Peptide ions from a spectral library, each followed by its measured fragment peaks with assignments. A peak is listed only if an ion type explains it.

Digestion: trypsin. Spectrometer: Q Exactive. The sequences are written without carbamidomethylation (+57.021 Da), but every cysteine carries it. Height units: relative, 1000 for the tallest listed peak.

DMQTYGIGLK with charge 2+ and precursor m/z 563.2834
219.079[1000] a2+
228.133[140] int GIG
229.063[64] b2-H2O+
242.185[95] y2-H2O+
247.073[210] b2+
260.195[174] y2+
317.217[450] y3+
361.152[39] int MQT
375.130[40] b3+
391.196[43] int YGIG
430.299[119] y4+
431.242[92] y8-H2O++
458.166[43] b4-H2O+
487.323[341] y5+
650.383[370] y6+
733.425[32] y7-H2O+
751.432[588] y7+
861.473[82] y8-H2O+
862.466[310] y8-NH3+
879.489[224] y8+
Reliability: firm

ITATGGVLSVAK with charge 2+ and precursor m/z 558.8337
155.080[39] int TA-H2O
159.075[15] int TG
171.112[83] int VA
173.091[97] int TA
187.143[1000] a2+
197.127[327] b2-H2O+
200.139[25] y2-H2O+
201.122[34] y2-NH3+
214.117[22] int GGV
215.138[362] b2+
216.097[31] int TGG
218.149[72] y2+
268.163[122] b3-H2O+
300.189[22] y3-NH3+
315.164[31] int TGGV
317.217[53] y3+
369.210[25] b4-H2O+
404.249[128] y4+
416.248[25] y9++
442.761[24] y10-H2O++
483.253[28] b6-H2O+
517.330[105] y5+
616.397[13] y6+
673.423[63] y7+
730.441[200] y8+
831.489[199] y9+
884.513[37] y10-H2O+
985.562[26] y11-H2O+
1003.571[126] y11+
Reliability: firm